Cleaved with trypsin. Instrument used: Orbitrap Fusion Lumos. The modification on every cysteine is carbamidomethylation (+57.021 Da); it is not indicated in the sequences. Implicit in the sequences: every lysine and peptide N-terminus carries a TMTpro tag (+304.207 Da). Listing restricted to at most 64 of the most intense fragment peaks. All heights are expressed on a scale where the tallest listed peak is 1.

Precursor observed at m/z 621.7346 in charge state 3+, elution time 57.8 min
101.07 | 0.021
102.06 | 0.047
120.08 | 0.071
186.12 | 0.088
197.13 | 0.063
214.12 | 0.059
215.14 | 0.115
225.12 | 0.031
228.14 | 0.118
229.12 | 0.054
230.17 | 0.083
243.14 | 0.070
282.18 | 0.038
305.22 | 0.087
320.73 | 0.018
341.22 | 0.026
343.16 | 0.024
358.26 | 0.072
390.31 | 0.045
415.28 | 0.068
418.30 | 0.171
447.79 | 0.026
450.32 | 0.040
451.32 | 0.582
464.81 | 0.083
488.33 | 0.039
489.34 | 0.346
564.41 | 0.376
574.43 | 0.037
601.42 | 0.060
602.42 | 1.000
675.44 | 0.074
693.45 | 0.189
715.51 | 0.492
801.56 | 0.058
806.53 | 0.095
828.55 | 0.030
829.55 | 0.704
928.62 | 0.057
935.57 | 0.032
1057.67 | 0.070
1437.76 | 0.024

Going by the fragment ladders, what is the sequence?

The precursor ion (m/z 621.7346, charge 3+) has a neutral mass of 1862.182 Da.

y-ion ladder, read starting at the C-terminus, from H2O plus a proton (19.018):
y1 451.32: +432.30 = K(+304.21)
y2 564.41: +113.09 = L/I
y3 693.45: +129.04 = E
y5 935.57: +242.12 = a gap that may be E + L/I, or N + Q (this step gives no order)
Gap between the last y ion and the whole peptide (MH+): 927.62 = a gap (residues unknown)

b series, reading in from the N-terminus, initial value a proton (1.007):
b1 418.30: +417.29 = L/I with the terminal +304.21
b2 489.34: +71.04 = A
b3 602.42: +113.08 = L/I
b4 715.51: +113.09 = L/I
b5 829.55: +114.04 = N
b6 928.62: +99.07 = V
b7 1057.67: +129.05 = E

The complement of y 693.45 lies 113.08 from b 1057.67: L/I

The matching sequence is IALLNVELELK, which has a calculated mass of 1862.174 Da. The masses do not tell L from I, so that choice is not read from the ladders.

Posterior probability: 99%
Identified fragments: 451.32 y1; 564.41 y2; 693.45 y3; 935.57 y5; 418.30 b1; 489.34 b2; 602.42 b3; 715.51 b4; 829.55 b5; 928.62 b6; 1057.67 b7; 675.44 y3-H2O; 390.31 a1; 574.43 a3; 186.12 NV-CO internal; 214.12 NV internal; 215.14 EL-CO internal; 225.12 EL-H2O internal; 228.14 LN internal; 229.12 VE internal; 243.14 EL internal; 341.22 LLN internal; 343.16 NVE internal; 102.06 immonium E; 305.22 intact tag